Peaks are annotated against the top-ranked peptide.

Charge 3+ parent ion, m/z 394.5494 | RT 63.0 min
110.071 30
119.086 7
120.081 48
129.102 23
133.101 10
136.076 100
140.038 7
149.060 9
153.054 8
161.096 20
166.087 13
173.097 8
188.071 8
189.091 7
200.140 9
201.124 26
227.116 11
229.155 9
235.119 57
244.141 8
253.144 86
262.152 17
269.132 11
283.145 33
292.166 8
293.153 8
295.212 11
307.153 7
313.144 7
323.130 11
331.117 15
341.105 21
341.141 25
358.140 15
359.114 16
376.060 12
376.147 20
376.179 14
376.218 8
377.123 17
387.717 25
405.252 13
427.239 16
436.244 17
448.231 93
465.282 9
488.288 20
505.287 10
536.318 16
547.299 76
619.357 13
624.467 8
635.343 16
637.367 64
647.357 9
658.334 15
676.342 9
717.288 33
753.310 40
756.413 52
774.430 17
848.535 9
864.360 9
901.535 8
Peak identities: imm. Y (136.076), y3 (448.231), y4 (547.299), b4-H2O (488.288), b5 (635.343), y5-H2O (658.334), b3 (405.252), y5 (676.342), b2 (292.166)
ID: KYITEVSRW (confident, 99%)
Modified residues: none | Elemental formula: C55H84N14O15 | Theoretical neutral mass: 1180.6241 Da | Precursor mass error: +2.0 ppm | Matched intensity: 25% | Backbone bonds with an ion: 5 of 8 | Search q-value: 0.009 | Taxon: Homo sapiens | Neutral mass: 1180.626 Da | Residues whose order the peaks leave open: K1-Y2, S7-W9

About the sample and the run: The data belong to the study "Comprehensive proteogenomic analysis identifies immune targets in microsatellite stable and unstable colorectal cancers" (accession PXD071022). The origin of the sample is Homo sapiens. Sample conditions: material: primary tumor tissue (colon); clinical group: mucinous adenocarcinoma; extract: HLA class I peptides (W6/32 immunoprecipitation). The workflow contained no protease digestion step. Source instrument: Orbitrap Ascend.